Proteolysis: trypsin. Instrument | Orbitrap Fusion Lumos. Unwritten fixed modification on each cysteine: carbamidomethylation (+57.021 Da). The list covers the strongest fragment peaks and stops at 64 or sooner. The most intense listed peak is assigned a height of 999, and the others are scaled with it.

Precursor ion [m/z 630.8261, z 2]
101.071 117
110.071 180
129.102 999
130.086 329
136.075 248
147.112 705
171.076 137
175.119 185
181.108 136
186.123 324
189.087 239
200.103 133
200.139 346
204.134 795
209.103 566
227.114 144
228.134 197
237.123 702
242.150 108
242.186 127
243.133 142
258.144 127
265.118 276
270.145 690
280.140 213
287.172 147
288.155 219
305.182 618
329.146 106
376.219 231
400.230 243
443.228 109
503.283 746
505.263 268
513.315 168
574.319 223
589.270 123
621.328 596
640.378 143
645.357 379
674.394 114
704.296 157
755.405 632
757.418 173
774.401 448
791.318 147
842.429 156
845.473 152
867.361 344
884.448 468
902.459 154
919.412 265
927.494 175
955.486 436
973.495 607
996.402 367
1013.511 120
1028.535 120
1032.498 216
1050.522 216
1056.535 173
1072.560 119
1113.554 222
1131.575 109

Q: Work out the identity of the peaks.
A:
101.071 → Q immonium
129.102 → y1-H2O
130.086 → y1-NH3
147.112 → y1
171.076 → b2-H2O
189.087 → b2
258.144 → int(SVA)
270.145 → b3-H2O
287.172 → y3-H2O
288.155 → b3
305.182 → y3
329.146 → int(AQE)
503.283 → y5
574.319 → y6
645.357 → y7
774.401 → y8
884.448 → y9-H2O
902.459 → y9
955.486 → y10-H2O
973.495 → y10
1072.560 → y11

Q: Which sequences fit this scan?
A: {"TSVAQEAAPTASK": "99%"}
Looks chimeric with: TYEYDENGNR, 2+, precursor 630.76. Ions: y1 175.119, b2 265.118, y5 589.270, y6 704.296, y7 867.361, y8 996.402